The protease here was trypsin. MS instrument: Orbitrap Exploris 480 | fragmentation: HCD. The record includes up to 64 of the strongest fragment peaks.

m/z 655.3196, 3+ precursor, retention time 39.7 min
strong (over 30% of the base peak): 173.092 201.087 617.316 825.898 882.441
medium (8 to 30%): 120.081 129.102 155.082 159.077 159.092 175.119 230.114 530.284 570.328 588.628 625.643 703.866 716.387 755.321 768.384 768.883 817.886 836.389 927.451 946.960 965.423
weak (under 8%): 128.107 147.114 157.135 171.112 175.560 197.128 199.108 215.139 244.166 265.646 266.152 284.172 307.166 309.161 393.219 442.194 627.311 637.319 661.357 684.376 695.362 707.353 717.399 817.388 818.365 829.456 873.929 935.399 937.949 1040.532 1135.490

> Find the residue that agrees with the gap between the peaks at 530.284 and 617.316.
The gap amounts to 87.032; the matching residue is serine (S) at residue mass 87.032.

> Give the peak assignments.
120.081 is F immonium, 173.092 is a2, 175.119 is y1, 201.087 is b2, 265.646 is y4++, 309.161 is y5++, 530.284 is y4, 588.628 is y14+++, 617.316 is y5, 703.866 is y11++, 716.387 is y6, 768.384 is y12++, 768.883 is y12++ M+1, 817.388 is y13-NH3++, 817.886 is y13-NH3++ M+1, 825.898 is y13++, 873.929 is y14-NH3++, 882.441 is y14++, 937.949 is y15-H2O++, 946.960 is y15++, 1135.490 is b9

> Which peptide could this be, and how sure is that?
AELDEYREELVSHFAR
Reliability: confident, 99%